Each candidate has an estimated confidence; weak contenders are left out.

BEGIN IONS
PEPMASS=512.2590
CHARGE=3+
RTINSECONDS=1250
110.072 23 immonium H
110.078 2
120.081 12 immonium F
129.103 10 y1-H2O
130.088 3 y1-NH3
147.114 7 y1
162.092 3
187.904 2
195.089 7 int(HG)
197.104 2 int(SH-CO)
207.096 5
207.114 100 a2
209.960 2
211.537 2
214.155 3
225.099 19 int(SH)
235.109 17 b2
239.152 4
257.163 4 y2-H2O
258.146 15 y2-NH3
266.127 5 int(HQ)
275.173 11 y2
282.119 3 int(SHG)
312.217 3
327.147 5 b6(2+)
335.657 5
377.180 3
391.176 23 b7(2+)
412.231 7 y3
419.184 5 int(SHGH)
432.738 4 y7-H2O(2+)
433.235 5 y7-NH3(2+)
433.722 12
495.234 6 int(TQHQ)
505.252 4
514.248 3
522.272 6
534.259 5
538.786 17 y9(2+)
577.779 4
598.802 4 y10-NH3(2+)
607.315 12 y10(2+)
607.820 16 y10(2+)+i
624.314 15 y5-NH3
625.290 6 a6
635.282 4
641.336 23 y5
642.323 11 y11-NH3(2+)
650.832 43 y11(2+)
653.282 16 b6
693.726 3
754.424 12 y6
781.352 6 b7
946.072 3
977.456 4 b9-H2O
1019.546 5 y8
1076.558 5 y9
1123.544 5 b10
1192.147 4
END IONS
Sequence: SFSHGHQLTQHQK - 0.99
Modifications: none
Molecular formula: C66H99N23O20
Calculated monoisotopic mass: 1533.7437 Da
Bond coverage: 10 of 12
From protein: Zinc finger protein 331 (ZNF331, Q9NQX6)
Location: 419-431

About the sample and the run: Origin (species): Homo sapiens. Cleaved with trypsin. Method used for fragmentation: HCD.